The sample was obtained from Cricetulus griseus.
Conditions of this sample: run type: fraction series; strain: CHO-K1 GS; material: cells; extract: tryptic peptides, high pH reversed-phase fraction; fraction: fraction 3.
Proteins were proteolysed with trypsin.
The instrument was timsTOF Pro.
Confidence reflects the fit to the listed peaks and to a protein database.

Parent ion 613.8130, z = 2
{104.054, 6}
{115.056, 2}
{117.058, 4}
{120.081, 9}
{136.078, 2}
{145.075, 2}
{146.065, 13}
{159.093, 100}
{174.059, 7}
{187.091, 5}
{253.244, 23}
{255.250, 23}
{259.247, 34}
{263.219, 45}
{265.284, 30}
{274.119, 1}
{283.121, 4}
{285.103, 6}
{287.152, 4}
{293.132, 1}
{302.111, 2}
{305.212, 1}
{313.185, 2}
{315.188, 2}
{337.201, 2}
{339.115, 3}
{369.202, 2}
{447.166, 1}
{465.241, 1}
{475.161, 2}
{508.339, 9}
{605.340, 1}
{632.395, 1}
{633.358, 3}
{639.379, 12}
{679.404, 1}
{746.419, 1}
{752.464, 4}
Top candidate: [Acetyl]-MDWLMGK[TMTpro] (0.98)
Molecular formula: C49[13C]7H88N10[15N]2O14S2 | Calculated monoisotopic mass: 1225.6160 Da | Precursor error: -3.7 ppm | Intensity explained: 43% | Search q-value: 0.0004 | Protein's organism: Cricetulus griseus | Measured neutral mass: 1225.611 Da
Annotation: 104.054 immonium M, 146.065 a1, 159.093 immonium W, 174.059 b1, 274.119 int(DW-CO), 302.111 int(DW), 305.212 whole tag, 447.166 a3, 475.161 b3, 508.339 y2, 639.379 y3, 752.464 y4